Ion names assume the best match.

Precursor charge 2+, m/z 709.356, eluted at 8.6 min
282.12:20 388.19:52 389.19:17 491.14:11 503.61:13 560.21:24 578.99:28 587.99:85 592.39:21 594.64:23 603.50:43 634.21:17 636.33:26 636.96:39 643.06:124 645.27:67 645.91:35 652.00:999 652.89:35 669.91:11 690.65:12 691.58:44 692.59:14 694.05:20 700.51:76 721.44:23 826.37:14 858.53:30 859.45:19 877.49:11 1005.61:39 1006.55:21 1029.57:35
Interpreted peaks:
mz,ion
592.39,y_5
721.44,y_6
858.53,y_7
1005.61,y_8
603.50,y_10^2+
652.00,y_11^2+
826.37,b_7
636.33,b_11^2+
643.06,y_11-18^2+
282.12,b_3-18
700.51,parent-18^2+
859.45,y_7 13C
1006.55,y_8 13C
Likeliest peptide: DPSIFHETSTRK, 99%
Modifications: none
Theoretical neutral mass: 1416.6997 Da
Intensity explained: 71%
Bonds covered: 7 of 11
Species: Trypanosoma brucei
Order not fixed by the main ion series: S3-I4, T8-R11

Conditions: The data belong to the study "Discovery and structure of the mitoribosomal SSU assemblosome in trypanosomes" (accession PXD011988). In terms of species, the sample is from Trypanosoma brucei brucei TREU927. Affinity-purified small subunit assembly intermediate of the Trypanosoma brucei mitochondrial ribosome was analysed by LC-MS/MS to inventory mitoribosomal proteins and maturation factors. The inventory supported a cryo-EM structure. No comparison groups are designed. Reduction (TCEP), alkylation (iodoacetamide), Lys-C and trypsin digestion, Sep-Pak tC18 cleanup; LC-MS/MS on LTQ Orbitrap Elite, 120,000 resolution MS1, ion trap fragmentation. The peptides result from digestion with trypsin. Source instrument: LTQ Orbitrap Elite. Fragments were measured at unit resolution, so match them within 0.5 m/z.